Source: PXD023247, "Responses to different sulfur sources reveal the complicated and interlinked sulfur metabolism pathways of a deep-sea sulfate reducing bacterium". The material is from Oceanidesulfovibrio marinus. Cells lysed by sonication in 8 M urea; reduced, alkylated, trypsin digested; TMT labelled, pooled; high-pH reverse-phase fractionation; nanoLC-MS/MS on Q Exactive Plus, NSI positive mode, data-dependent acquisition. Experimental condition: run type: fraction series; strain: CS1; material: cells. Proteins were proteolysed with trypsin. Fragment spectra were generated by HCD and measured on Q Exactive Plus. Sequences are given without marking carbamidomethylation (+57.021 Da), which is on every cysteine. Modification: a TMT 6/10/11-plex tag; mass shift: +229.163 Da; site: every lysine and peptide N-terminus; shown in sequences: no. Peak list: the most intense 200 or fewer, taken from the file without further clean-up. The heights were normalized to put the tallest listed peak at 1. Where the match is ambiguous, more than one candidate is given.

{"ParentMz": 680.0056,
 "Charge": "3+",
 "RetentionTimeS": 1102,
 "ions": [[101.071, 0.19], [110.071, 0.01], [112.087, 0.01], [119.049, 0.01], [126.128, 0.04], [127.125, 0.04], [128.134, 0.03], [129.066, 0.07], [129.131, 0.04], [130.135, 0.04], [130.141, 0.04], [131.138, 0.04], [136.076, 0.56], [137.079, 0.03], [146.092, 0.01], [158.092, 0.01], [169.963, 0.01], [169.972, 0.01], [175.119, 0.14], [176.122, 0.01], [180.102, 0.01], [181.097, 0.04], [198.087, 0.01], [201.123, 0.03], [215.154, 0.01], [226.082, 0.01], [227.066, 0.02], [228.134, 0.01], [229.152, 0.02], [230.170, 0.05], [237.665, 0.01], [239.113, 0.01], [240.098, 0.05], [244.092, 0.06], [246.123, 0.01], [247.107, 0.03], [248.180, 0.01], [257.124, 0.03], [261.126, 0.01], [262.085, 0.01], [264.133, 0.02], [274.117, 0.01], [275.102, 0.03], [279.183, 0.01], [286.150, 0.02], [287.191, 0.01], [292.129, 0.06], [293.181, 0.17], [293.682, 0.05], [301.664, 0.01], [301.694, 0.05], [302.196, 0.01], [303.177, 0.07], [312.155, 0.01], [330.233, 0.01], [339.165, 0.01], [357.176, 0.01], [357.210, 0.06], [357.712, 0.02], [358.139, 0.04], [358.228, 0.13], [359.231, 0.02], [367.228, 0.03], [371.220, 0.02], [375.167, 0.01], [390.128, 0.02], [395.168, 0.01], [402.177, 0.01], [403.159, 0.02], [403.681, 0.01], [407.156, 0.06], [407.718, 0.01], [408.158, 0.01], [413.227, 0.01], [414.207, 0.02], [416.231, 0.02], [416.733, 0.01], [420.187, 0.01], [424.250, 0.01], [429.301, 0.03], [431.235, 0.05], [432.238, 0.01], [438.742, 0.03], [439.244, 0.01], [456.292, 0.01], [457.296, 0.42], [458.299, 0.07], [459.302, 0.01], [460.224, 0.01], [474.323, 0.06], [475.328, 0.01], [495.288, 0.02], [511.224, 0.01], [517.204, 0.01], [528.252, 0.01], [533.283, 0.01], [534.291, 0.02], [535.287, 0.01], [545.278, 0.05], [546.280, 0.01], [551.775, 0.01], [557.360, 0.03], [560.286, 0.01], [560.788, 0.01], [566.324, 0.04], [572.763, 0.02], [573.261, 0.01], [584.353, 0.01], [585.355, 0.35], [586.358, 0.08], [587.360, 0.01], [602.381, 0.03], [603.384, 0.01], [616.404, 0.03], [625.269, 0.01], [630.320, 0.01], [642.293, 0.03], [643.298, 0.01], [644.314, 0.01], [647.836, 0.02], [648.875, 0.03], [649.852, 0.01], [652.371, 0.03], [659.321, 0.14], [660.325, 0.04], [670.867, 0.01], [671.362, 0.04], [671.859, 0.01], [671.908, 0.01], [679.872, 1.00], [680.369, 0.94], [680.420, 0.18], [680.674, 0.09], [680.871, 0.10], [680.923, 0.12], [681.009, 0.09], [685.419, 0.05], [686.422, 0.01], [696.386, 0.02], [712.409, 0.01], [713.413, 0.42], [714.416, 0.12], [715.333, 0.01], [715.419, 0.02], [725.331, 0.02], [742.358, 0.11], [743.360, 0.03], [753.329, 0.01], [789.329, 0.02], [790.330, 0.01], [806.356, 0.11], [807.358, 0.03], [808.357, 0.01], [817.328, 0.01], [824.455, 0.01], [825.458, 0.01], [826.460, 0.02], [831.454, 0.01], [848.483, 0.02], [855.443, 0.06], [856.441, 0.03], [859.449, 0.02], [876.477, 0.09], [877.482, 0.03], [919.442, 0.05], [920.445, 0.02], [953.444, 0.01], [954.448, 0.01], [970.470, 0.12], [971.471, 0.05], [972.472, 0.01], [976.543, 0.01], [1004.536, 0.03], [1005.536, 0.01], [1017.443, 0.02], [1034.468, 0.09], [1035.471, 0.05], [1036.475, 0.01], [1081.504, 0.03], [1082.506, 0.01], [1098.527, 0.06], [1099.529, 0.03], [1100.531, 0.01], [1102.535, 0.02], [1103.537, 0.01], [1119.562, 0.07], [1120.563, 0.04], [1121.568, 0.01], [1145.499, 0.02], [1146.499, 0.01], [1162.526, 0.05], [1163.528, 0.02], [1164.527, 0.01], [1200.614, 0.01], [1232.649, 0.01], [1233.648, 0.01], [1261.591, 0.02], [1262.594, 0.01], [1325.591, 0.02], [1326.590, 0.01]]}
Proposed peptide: GAVQQYQDIM[Oxidation]NNQQR [near certain, 99%]
Calculated mass: 2036.9901 Da
Precursor error: +2.4 ppm
Matched intensity: 56%
Bond coverage: 14 of 14
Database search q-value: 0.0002
Measured neutral mass: 2036.995 Da
Order not fixed by the main ion series: none
Interpreted peaks:
136.076 imm Y
457.296 b_3
713.413 b_5
585.355 b_4
101.071 imm Q
659.321 y_5
175.119 y_1
358.228 b_2
714.416 b_5+i
970.470 y_8-CH4SO
806.356 y_6
742.358 y_6-CH4SO
1034.468 y_8
876.477 b_6
586.358 b_4+i
458.299 b_3+i
1119.562 b_8
303.177 y_2
855.443 y_7-CH4SO
244.092 int(QD)
1098.527 y_9-CH4SO
292.129 int(QY)
407.156 int(YQD)
545.278 y_4
230.170 tag ion
971.471 y_8-CH4SO+i
431.235 y_3
919.442 y_7
1162.526 y_9
1035.471 y_8+i
685.419 a_5
130.141 reporter
127.125 reporter
129.131 reporter
131.138 reporter
126.128 reporter
1120.563 b_8+i
130.135 reporter
660.325 y_5+i
137.079 imm Y+i
807.358 y_6+i
128.134 reporter
429.301 a_3
877.482 b_6+i
743.360 y_6-CH4SO+i
1099.529 y_9-CH4SO+i
856.441 y_7-CH4SO+i
257.124 int(QQ)
642.293 y_5-NH3
557.360 a_4
1004.536 b_7
696.386 b_5-NH3
1145.499 y_9-NH3
715.419 b_5+2i
789.329 y_6-NH3
848.483 a_6
1163.528 y_9+i
1261.591 y_10-CH4SO
572.763 y_9-H2O(2+)
286.150 y_2-NH3
264.133 int(QY-CO)
414.207 y_3-NH3
1102.535 b_8-NH3
920.445 y_7+i
359.231 b_2+i
1017.443 y_8-NH3
859.449 b_6-NH3
1325.591 y_10
546.280 y_4+i
1036.475 y_8+2i
330.233 a_2
686.422 a_5+i
460.224 y_7(2+)
262.085 int(M[Oxidation]N)
1262.594 y_10-CH4SO+i
403.681 y_6(2+)
1005.536 b_7+i
375.167 int(IM[Oxidation]N)
395.168 y_6-NH3(2+)
528.252 y_4-NH3
643.298 y_5-NH3+i
420.187 int(QQY)
1164.527 y_9+2i
573.261 y_9-H2O(2+)+i
587.360 b_4+2i
1103.537 b_8-NH3+i
1326.590 y_10+i
1233.648 b_9+i
1121.568 b_8+2i
413.227 y_3-H2O
287.191 b_1
1232.649 b_9
1146.499 y_9-NH3+i
261.126 int(IM[Oxidation])
808.357 y_6+2i
432.238 y_3+i
972.472 y_8-CH4SO+2i
228.134 int(VQ)
357.176 int(QDI)
176.122 y_1+i
976.543 a_7
1100.531 y_9-CH4SO+2i
408.158 int(YQD)+i
112.087 imm R-NH3
459.302 b_3+2i
790.330 y_6-NH3+i
158.092 y_1-NH3